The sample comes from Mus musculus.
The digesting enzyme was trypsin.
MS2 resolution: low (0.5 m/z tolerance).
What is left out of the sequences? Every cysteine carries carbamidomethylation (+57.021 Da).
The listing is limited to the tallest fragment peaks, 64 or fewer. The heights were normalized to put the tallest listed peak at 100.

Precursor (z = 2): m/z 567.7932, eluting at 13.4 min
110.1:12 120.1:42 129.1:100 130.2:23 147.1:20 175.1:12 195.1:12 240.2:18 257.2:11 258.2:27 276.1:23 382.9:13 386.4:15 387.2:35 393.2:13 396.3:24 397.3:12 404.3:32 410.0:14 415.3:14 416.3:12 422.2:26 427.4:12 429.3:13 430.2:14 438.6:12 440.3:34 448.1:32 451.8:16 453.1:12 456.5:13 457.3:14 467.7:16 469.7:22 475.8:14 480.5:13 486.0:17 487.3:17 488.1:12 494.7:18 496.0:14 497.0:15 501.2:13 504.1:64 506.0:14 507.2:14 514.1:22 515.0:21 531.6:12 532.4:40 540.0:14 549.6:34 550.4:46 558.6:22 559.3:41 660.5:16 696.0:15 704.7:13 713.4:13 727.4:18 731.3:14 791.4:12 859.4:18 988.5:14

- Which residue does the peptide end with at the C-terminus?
  Lysine, written K.

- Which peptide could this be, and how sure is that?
  AGKFKDDPEK (90%) or AGKFKDPDEK (10%)

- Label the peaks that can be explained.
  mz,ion
120.1,immonium F
129.1,b2
147.1,y1
240.2,b3-NH3
257.2,b3
258.2,y2-H2O
276.1,y2
387.2,b4-NH3
404.3,b4
504.1,y8++
532.4,b5 or y9++
731.3,y6
859.4,b8
988.5,b9

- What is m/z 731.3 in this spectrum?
  At m/z 731.3 the ion is y6, which denotes the last 6 residues (KDDPEK), charge 1+.

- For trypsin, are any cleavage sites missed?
  2 skipped, after K3 and K5.